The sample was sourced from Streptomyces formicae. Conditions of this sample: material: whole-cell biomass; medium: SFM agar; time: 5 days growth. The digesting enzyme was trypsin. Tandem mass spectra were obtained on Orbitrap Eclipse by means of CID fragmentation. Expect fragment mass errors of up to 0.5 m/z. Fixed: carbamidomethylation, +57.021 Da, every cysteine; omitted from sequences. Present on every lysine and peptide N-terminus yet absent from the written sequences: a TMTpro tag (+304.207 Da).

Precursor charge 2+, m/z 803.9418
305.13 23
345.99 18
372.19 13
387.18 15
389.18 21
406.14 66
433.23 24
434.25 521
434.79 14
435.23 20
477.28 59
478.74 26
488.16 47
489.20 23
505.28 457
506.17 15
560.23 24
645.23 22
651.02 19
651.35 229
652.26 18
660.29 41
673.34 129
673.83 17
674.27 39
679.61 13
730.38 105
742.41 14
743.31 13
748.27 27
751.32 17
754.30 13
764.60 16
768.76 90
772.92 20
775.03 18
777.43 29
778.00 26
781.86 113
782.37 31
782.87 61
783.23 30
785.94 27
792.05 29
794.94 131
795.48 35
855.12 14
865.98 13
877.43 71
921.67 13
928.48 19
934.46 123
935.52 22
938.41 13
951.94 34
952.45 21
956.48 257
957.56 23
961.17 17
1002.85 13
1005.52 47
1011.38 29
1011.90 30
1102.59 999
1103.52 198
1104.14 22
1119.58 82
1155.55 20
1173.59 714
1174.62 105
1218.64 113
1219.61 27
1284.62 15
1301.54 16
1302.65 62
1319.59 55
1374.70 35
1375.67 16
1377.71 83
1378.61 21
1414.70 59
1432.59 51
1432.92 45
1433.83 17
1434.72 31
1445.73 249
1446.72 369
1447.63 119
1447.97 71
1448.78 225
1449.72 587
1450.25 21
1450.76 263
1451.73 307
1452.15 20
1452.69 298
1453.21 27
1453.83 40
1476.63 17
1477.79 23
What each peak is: [(389.18, "y3 +TLR"), (651.35, "y5 +YV"), (877.43, "y7 +PE"), (934.46, "y8 +G"), (1005.52, "y9 +A"), (1102.59, "y10 +P"), (1173.59, "y11 +A"), (434.25, "b1 +E"), (505.28, "b2 +A"), (673.34, "b4 +PA"), (730.38, "b5 +G"), (956.48, "b7 +PE"), (1119.58, "b8 +Y"), (1218.64, "b9 +V"), (1319.59, "b10 +T"), (1414.70, "b11-H2O"), (477.28, "a2"), (794.94, "prec-H2O++"), (506.17, "b2 iso1"), (652.26, "y5 iso1"), (935.52, "y8 iso1"), (957.56, "b7 iso1"), (1103.52, "y10 iso1"), (1174.62, "y11 iso1"), (1219.61, "b9 iso1")]
Rank 1: EAPAGPEYVTLR (99%)
Mods: only the fixed ones
Calculated mass: 1605.8687 Da
Bonds covered: 9 of 11
Species: Streptomyces formicae
Precursor neutral mass: 1605.869 Da